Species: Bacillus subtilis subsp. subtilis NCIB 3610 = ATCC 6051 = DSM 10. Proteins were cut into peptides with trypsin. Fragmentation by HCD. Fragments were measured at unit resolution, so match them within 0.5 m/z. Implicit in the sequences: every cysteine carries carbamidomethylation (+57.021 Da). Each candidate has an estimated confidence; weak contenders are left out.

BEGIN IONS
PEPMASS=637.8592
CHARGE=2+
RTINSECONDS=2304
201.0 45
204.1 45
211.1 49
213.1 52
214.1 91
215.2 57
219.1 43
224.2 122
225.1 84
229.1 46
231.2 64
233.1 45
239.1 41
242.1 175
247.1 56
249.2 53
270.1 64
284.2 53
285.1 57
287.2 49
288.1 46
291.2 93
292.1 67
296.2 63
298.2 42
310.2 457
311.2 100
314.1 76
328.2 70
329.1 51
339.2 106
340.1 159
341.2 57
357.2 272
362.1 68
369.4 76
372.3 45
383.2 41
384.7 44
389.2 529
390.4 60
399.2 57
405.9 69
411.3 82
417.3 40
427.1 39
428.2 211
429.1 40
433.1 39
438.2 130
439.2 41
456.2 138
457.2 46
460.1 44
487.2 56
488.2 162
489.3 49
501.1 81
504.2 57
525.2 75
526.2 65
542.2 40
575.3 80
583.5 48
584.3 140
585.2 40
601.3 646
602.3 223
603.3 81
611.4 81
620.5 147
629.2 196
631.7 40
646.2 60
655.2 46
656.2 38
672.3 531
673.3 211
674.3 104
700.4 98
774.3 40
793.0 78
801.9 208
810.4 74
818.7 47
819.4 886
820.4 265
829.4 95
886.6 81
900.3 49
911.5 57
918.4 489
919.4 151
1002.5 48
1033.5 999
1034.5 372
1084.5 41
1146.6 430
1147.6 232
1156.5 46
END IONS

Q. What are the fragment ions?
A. 288.1 y(2) | 389.2 y(3) | 504.2 y(4) | 601.3 y(5) | 672.3 y(6) | 819.4 y(7) | 918.4 y(8) | 1033.5 y(9) | 1146.6 y(10) | 242.1 b(2) | 357.2 b(3) | 456.2 b(4) | 487.2 y(4)-NH3 | 584.3 y(5)-NH3 | 224.2 b(2)-H2O | 339.2 b(3)-H2O | 340.1 b(3)-NH3 | 438.2 b(4)-H2O | 214.1 a(2) | 428.2 a(4) | 575.3 a(5) | 390.4 y(3) 13C | 457.2 b(4) 13C | 602.3 y(5) 13C | 673.3 y(6) 13C | 820.4 y(7) 13C | 919.4 y(8) 13C | 1034.5 y(9) 13C | 1147.6 y(10) 13C

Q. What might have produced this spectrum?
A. KLDVFAPDTLR [99%]